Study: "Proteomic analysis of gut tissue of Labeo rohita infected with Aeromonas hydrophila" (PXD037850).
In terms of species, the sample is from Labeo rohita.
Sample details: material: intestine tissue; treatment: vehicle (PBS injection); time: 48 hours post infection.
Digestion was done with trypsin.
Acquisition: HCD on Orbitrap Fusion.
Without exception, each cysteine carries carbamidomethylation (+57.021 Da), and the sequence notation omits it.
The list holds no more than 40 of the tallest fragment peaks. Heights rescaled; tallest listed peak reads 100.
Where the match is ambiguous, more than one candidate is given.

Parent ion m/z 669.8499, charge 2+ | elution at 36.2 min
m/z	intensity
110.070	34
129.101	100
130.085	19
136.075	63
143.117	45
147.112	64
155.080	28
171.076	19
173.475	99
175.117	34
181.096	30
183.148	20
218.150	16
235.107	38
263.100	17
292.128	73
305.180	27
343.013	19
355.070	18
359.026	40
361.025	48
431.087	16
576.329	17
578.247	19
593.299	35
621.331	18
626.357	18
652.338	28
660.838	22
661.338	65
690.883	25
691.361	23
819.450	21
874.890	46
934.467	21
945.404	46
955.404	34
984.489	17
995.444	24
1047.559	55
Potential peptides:
1) YQLDKDASISAK 0.70
2) YQLDKDASLSAK 0.30
Leucine and isoleucine cannot be told apart here.
Measured neutral mass: 1337.685 Da
Peak labels under the best match: {"y1-H2O": 129.101, "y1-NH3": 130.085, "imm(Y)": 136.075, "y1": 147.112, "y2": 218.150, "b2": 292.128, "y3": 305.180, "y6": 576.329, "p-H2O 2+": 660.838, "p-NH3 2+": 661.338, "y7": 691.361, "y8": 819.450, "y9": 934.467, "y10": 1047.559}